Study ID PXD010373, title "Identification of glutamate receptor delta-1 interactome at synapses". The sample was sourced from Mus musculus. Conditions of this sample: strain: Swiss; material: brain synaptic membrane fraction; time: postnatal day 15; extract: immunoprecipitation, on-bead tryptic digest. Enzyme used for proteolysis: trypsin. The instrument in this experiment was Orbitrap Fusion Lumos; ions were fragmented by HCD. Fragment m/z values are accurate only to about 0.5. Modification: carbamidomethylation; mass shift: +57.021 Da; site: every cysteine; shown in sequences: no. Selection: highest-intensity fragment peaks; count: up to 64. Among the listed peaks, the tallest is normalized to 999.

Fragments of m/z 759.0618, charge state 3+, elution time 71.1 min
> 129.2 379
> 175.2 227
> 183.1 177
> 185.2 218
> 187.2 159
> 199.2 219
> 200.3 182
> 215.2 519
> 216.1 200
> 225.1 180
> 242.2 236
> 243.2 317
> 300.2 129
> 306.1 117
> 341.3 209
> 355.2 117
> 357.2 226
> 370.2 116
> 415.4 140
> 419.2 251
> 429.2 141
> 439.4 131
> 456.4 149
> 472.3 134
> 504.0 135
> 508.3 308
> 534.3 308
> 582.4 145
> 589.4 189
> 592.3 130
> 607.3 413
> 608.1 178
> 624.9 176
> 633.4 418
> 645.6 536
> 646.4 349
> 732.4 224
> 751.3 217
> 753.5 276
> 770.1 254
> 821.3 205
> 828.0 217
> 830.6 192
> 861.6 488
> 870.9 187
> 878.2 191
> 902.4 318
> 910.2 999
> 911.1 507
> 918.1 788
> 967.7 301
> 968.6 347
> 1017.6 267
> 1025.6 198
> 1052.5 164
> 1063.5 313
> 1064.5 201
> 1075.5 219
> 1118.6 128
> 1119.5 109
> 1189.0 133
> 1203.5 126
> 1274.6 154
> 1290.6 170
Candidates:
* ELVDPSGLSEEQLKEIPYTK	0.99
Modified residues: none
Molecular formula: C101H163N23O36
Theoretical neutral mass: 2274.1631 Da
Precursor mass error: +0.2 ppm
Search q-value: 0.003
Taxon: Mus musculus
Peaks accounted for: 129.2 (y1-H2O), 215.2 (a2), 225.1 (b2-H2O), 243.2 (b2), 429.2 (a4), 508.3 (y4), 607.3 (y16³⁺), 624.9 (y10²⁺), 645.6 (y17³⁺), 732.4 (y6-H2O), 828.0 (b15²⁺), 861.6 (y15²⁺), 910.2 (y16²⁺), 967.7 (y17²⁺)